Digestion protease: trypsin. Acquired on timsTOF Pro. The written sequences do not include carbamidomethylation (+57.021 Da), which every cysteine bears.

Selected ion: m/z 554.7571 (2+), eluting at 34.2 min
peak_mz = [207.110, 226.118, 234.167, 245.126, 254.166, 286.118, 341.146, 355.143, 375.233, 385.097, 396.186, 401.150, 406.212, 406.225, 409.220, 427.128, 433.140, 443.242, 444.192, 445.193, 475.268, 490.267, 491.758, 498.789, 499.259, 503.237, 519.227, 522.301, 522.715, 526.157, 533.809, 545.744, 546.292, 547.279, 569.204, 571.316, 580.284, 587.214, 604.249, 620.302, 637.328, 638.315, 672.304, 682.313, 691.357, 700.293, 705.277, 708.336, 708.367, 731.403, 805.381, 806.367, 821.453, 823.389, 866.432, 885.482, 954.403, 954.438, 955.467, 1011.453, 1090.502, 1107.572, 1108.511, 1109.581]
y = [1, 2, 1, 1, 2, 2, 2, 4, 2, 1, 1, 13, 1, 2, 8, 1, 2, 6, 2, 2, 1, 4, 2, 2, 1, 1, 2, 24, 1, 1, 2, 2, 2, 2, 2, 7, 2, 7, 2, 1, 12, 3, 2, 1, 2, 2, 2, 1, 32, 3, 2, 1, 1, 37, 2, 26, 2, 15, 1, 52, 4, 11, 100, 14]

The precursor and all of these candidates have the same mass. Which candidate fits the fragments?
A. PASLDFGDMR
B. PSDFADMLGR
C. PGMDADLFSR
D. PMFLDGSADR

Which one? C, PGMDADLFSR.

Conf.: near certain
Ions assigned:
- y3, 409.220
- y4, 522.301
- y5, 637.328
- y6, 708.367
- y7, 823.389
- y8, 954.438
- y9, 1011.453
- b3, 286.118
- b4, 401.150
- b6, 587.214
- b7, 700.293
- y2-NH3, 245.126
- y5-NH3, 620.302
- y7-H2O, 805.381
- y7-NH3, 806.367
- b6-H2O, 569.204
- a7, 672.304
- parent-H2O++, 545.744
- parent, 1108.511
- internal-MDAD, 433.140